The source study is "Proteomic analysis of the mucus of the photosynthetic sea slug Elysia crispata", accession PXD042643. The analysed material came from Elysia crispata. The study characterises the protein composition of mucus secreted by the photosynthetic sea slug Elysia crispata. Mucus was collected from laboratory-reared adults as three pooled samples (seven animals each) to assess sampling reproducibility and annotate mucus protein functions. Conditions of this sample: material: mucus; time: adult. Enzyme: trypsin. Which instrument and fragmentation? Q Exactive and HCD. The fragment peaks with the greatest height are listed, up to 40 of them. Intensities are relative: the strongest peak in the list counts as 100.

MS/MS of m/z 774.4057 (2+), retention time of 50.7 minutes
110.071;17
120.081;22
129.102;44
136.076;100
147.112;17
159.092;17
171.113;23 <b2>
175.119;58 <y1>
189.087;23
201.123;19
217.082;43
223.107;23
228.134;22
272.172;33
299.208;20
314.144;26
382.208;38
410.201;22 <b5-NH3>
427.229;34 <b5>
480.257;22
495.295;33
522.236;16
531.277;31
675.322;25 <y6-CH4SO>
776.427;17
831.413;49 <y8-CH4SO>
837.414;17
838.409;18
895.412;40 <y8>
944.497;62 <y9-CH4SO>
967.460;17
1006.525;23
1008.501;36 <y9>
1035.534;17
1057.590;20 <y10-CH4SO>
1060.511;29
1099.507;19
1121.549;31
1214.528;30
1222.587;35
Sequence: LGANAILGVSM(+15.99)AVC(+57.02)R 0.90
Explained intensity: 31%; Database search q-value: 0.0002; Species: Elysia crispata; Order not shown by the fragments: L1-G2, A3-A5, G8-C14